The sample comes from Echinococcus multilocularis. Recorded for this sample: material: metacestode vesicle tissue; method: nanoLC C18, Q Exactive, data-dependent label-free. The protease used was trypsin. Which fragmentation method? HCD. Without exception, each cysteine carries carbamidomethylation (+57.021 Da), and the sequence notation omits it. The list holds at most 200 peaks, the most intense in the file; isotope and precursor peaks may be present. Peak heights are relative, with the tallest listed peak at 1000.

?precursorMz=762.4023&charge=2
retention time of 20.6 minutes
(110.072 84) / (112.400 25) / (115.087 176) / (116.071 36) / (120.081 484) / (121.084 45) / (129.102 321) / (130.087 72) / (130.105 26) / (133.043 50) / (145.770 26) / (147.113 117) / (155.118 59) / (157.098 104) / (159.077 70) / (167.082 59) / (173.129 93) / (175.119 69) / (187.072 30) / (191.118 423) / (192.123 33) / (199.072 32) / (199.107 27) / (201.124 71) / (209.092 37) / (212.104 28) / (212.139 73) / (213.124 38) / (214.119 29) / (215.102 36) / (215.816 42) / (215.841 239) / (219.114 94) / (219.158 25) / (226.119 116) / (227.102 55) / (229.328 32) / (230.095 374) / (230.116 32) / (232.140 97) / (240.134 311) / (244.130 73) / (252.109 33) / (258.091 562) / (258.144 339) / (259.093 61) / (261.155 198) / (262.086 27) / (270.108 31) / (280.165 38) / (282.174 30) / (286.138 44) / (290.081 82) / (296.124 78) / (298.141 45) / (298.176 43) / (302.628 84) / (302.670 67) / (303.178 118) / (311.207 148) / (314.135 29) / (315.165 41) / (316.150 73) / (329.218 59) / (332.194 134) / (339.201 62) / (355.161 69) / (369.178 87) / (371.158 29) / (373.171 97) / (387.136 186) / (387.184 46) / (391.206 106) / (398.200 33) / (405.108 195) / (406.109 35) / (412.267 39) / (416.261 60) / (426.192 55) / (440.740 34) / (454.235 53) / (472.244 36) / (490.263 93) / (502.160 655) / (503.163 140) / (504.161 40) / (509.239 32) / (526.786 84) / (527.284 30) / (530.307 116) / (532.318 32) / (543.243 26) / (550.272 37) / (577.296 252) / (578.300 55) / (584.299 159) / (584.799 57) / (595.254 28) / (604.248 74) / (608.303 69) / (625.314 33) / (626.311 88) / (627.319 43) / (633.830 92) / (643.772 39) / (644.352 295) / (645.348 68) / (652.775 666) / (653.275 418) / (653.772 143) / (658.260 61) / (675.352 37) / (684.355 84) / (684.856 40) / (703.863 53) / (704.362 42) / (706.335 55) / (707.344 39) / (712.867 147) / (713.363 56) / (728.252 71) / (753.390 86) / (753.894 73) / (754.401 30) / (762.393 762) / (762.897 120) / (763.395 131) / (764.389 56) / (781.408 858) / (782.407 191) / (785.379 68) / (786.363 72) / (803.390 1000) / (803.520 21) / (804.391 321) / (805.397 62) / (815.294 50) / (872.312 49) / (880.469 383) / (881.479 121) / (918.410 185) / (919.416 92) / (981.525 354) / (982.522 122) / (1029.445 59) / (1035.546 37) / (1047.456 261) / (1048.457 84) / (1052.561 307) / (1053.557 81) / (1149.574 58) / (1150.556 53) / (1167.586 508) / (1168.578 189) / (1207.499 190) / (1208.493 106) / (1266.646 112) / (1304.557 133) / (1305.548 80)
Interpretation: VGTVDATVHNNLAGR (firm)
Error: +3.2 ppm
Matched intensity: 33%
Backbone bonds with an ion: 14 of 14
Protein: protein disulfide-isomerase (EmuJ_001002700, A0A068YG56)
Order not fixed by the main ion series: none
Interpreted peaks:
175.119: y1
232.140: y2
303.178: y3
416.261: y4
530.307: y5
644.352: y6
781.408: y7
391.206: y7++
440.740: y8++
981.525: y9
1052.561: y10
526.786: y10++
1167.586: y11
584.299: y11++
1266.646: y12
633.830: y12++
684.355: y13++
712.867: y14++
157.098: b2
258.144: b3
472.244: b5
675.352: b14++
764.389: y7-NH3
1035.546: y10-NH3
1149.574: y11-H2O
1150.556: y11-NH3
625.314: y12-NH3++
703.863: y14-H2O++
240.134: b3-H2O
339.201: b4-H2O
454.235: b5-H2O
626.311: b7-H2O
129.102: a2
753.390: precursor-H2O++
286.138: int. VDA
298.141: int. TVD-H2O
316.150: int. TVD
373.171: int. GTVD
110.072: imm. H
130.105: a2 iso1
527.284: y10++ iso1
584.799: y11++ iso1
627.319: b7-H2O iso1
684.856: y13++ iso1
704.362: y14-H2O++ iso1
713.363: y14++ iso1
753.894: precursor-H2O++ iso1
754.401: precursor-H2O++ iso2
782.407: y7 iso1
982.522: y9 iso1
1053.557: y10 iso1
Probably mixed in: AFPCEDPESGTANK, 2+, precursor 761.83. Ions: y1 147.113, b2 219.114, y2 261.155, y3 332.194, y5 490.263, y6 577.296, y7 706.335, y8 803.390, y10 1047.456, y11 1207.499